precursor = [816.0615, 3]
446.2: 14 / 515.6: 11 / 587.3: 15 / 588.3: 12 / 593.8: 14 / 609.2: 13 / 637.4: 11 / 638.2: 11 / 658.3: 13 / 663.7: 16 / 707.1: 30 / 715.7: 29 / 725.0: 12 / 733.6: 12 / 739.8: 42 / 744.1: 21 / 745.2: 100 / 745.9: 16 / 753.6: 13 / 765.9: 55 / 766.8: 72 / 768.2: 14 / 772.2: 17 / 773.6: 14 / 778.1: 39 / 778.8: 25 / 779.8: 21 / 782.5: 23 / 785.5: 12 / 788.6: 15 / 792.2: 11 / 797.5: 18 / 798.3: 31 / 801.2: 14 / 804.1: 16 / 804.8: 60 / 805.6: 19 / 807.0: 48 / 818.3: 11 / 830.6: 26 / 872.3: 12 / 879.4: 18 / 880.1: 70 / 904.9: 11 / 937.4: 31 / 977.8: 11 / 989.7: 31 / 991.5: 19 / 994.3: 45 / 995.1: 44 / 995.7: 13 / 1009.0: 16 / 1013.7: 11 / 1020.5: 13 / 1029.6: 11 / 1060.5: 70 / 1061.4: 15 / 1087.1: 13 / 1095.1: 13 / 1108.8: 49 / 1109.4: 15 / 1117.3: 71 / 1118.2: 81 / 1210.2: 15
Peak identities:
593.8 → y11++
658.3 → y12++
715.7 → y13++
765.9 → y14++
937.4 → y17++
994.3 → y18++
1060.5 → y19++
707.1 → y19+++
1117.3 → y20++
745.2 → y20+++
778.1 → y21+++
879.4 → y16++ or b16-H2O++
Proposed peptide: NVNMDDVKTNESEIEGRPTAAR
Confidence: 99%
Modifications: none | Chemical formula: C98H164N32O39S | Calculated monoisotopic mass: 2445.1554 Da | Cleavages seen: 9 of 21 | Protein: Protein translocase subunit SecA (secA, A0A4P9CCC2) | Species: Eubacterium maltosivorans | Order taken from the database: D6-K8, S12-R22

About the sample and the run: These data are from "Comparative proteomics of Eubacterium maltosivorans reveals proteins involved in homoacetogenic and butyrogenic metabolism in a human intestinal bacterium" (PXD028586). Material from Eubacterium maltosivorans was analysed. Sample conditions: material: cells; time: late exponential phase. Digestion protease: trypsin. These are CID spectra acquired on LTQ Orbitrap. Expect fragment mass errors of up to 0.5 m/z.